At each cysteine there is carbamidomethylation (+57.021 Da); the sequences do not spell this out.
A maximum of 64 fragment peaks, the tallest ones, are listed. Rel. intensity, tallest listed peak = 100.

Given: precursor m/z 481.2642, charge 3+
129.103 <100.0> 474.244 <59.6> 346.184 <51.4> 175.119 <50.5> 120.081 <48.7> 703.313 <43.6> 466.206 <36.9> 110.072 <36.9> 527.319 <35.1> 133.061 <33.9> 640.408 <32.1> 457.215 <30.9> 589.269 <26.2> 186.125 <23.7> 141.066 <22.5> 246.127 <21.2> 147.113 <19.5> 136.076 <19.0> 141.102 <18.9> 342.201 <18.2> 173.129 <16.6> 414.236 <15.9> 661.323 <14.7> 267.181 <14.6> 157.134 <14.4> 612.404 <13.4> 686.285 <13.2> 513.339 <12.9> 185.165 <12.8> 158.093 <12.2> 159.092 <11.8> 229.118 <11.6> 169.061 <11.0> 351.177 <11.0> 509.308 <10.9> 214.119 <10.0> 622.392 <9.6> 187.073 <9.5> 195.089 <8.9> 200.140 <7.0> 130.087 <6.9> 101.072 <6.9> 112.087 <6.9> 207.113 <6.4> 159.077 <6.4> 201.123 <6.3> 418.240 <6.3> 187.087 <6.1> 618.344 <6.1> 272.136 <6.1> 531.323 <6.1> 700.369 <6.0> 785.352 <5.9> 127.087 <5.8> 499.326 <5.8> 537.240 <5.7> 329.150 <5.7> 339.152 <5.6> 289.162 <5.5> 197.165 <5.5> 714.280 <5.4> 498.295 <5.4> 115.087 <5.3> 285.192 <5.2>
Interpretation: GKVEILVNDQGNR
Certainty: confident, 99%
Mods: none
Elemental formula: C60H104N20O21
Calculated monoisotopic mass: 1440.7685 Da
Error: +1.6 ppm
Explained intensity: 46%
Source protein: Endoplasmic reticulum chaperone BiP (grp78, P78695)
Residues: 59-71
Taxon: Neurospora crassa
Observed mass: 1440.771 Da
Peaks accounted for: Imm-Q = 101.072; Imm-R-NH3 = 112.087; y1-NH3 = 158.093; y1 = 175.119; b2 = 186.125; internal VE-CO = 201.123; internal VN = 214.119; internal VE = 229.118; b3-H2O = 267.181; y2-NH3 = 272.136; b3 = 285.192; y2 = 289.162; internal VEI = 342.201; y3 = 346.184; b4 = 414.236; y4-NH3 = 457.215; y4 = 474.244; a5 = 499.326; b5-H2O = 509.308; b5 = 527.319; y5 = 589.269; b6-H2O = 622.392; b6 = 640.408; y6-NH3 = 686.285; y6 = 703.313; y7-NH3 = 785.352

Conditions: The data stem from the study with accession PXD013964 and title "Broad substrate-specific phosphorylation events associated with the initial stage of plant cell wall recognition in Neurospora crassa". In terms of species, the sample is from Neurospora crassa. Sample conditions: strain: FGSC 2489; genotype: wild type; medium: Vogel's salts, pre-grown on 2% sucrose; treatment: cellobiose; dose: 0.5%; time: 2 minute. Enzymatic digestion was performed using trypsin. Data acquired on Q Exactive.